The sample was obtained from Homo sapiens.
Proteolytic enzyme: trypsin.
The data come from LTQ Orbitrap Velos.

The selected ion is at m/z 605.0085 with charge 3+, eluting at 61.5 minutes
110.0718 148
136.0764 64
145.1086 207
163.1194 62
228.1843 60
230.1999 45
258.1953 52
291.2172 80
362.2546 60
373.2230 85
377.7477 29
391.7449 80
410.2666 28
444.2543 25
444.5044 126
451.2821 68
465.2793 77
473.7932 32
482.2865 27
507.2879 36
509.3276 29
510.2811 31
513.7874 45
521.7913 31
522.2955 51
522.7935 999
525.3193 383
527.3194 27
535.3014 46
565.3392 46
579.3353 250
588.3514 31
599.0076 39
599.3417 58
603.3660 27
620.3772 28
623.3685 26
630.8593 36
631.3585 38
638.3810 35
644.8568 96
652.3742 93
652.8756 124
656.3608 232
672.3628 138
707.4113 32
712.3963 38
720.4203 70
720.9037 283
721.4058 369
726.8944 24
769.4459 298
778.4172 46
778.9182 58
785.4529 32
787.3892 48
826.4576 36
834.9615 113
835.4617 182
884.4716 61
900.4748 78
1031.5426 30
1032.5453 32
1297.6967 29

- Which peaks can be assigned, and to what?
  291.2172 y1 +K(+144.10); 362.2546 y2 +A; 525.3193 y3 +Y; 656.3608 y4 +M; 769.4459 y5 +L; 884.4716 y6 +D; 1031.5426 y7 +F; 652.3742 y8 2+ +K(+144.10); 720.9037 y9 2+ +H; 778.4172 y10 2+ +D; 258.1953 b1 +(+144.10)-L; 373.2230 b2 +D; 510.2811 b3 +H; 391.7449 b4 2+ +K(+144.10); 465.2793 b5 2+ +F; 522.7935 b6 2+ +D; 579.3353 b7 2+ +L; 644.8568 b8 2+ +M; 712.3963 y9-NH3 2+; 513.7874 b6-H2O 2+; 230.1999 a1; 482.2865 a3; 599.0076 p-H2O 3+; 410.2666 HK(+144.10) internal; 535.3014 K(+144.10)FD internal; 672.3628 DHK(+144.10)F internal; 110.0718 immonium H; 136.0764 immonium Y; 145.1086 whole tag; 599.3417 p-H2O 3+ iso1; 652.8756 y8 2+ iso1; 721.4058 y9 2+ iso1; 778.9182 y10 2+ iso1; 1032.5453 y7 iso1

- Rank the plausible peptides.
  1) (+144.10)-LDHK(+144.10)FDLMYAK(+144.10), high, 99%

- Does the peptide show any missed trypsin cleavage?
  1 in total, after K4.

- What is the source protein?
  Tubulin alpha chain-like 3 (TUBAL3, A6NHL2), residues 398 to 408; it is shared, with other genes numbering 6.

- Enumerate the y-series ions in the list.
  y1, y2, y3, y4, y5, y6, y7, y8, y9 and y10.